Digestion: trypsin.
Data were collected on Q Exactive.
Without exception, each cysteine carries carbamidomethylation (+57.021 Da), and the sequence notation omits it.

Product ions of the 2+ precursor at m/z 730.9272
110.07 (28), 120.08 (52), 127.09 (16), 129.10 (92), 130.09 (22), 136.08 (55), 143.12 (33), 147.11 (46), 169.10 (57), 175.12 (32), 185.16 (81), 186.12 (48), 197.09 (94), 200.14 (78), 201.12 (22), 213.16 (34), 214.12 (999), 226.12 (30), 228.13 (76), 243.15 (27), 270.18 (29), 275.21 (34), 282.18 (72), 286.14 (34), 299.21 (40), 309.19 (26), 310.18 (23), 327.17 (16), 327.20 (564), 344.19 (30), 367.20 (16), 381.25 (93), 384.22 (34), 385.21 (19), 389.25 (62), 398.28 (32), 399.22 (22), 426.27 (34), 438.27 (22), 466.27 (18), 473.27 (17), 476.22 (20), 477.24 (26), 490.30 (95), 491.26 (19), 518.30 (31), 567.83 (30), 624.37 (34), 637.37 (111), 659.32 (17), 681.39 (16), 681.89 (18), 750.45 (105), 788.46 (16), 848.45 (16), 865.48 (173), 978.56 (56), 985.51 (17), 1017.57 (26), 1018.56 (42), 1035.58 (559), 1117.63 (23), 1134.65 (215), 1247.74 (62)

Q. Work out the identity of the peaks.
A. b2+ 214.12, b3+ 327.20, y9+ 1035.58, y10+ 1134.65, y7+ 865.48, y5+ 637.37, y6+ 750.45, y4+ 490.30, b2-NH3+ 197.09, y1-H2O+ 129.10, int. LV-CO 185.16, int. NL-CO 200.14, int. NL 228.13, y3+ 389.25, y11+ 1247.74, y8+ 978.56, imm F 120.08, a2+ 186.12, y1+ 147.11, y9-NH3+ 1018.56, a3+ 299.21, int. NLVG 384.22, int. LV 213.16, y11++ 624.37, int. GID 286.14, y2+ 275.21, b4+ 426.27, a4+ 398.28, y9++ 518.30, y10++ 567.83, int. TNK 344.19, int. LVG 270.18, int. NK 243.15, b3-H2O+ 309.19, y9-H2O+ 1017.57, y10-NH3+ 1117.63, b3-NH3+ 310.18, y1-NH3+ 130.09, int. GIDI 399.22, int. VGID 385.21, int. FTNK 491.26, b5-NH3+ 466.27, y12++ iso1 681.89, y4-NH3+ 473.27, y12++ 681.39, y7-NH3+ 848.45

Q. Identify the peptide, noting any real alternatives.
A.
1. VNLVGIDIFTNKK - 0.99